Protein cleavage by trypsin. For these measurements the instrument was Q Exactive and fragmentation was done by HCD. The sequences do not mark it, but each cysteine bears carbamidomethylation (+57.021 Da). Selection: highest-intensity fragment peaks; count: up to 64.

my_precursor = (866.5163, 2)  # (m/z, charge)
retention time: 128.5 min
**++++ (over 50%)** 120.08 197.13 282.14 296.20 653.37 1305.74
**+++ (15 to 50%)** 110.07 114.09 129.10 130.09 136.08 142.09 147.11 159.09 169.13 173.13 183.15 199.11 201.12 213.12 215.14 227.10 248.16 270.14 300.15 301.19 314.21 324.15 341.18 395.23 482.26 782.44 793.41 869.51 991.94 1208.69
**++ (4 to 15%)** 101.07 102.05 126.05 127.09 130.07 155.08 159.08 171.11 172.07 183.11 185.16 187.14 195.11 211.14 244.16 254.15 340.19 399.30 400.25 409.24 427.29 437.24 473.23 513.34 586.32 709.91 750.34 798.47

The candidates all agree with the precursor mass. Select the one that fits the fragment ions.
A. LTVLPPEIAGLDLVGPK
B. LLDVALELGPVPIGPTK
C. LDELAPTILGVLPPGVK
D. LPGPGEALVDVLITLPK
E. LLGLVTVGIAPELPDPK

The answer is A, LTVLPPEIAGLDLVGPK.

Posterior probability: 99%
What each peak is:
102.05  immonium E
129.10  y1-H2O
130.09  y1-NH3
147.11  y1
187.14  a2
197.13  b2-H2O
215.14  b2
244.16  y2
254.15  int(VGP)
296.20  b3-H2O
301.19  y3
314.21  b3
324.15  int(PPE)
340.19  int(PEI)
399.30  a4
400.25  y4
427.29  b4
437.24  int(LPPE)
513.34  y5
653.37  y13 2+
709.91  y14 2+
798.47  y8
869.51  y9
1208.69  y12
1305.74  y13